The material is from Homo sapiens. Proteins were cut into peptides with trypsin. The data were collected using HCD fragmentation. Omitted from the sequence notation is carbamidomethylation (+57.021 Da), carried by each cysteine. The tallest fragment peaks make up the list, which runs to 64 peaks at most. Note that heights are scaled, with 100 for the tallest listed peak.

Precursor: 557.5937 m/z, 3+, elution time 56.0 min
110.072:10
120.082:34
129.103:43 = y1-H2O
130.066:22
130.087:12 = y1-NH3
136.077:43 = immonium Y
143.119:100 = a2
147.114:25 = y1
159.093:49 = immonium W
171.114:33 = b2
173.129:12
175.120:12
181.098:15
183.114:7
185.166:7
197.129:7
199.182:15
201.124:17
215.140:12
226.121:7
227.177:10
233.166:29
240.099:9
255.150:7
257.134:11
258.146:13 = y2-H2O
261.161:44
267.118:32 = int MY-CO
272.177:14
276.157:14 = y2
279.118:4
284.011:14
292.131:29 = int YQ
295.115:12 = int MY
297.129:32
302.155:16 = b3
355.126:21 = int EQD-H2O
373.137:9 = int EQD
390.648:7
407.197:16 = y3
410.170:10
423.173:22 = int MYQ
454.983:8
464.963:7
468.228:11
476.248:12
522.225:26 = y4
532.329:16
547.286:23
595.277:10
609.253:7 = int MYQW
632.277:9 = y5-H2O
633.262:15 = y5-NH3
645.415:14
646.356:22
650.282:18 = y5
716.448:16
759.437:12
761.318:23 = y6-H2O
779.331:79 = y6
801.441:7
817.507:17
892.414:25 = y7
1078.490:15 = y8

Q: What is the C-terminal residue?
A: Lysine, symbol K.

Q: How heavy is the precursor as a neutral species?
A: The expression (m/z − 1.00728) × 3 evaluates to 1669.759 Da.

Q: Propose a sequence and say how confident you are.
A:
- GLMYQWIEQDMEK, 99%

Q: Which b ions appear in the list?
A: b2 and b3.

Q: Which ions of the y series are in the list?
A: y1, y2, y3, y4, y5, y6, y7 and y8.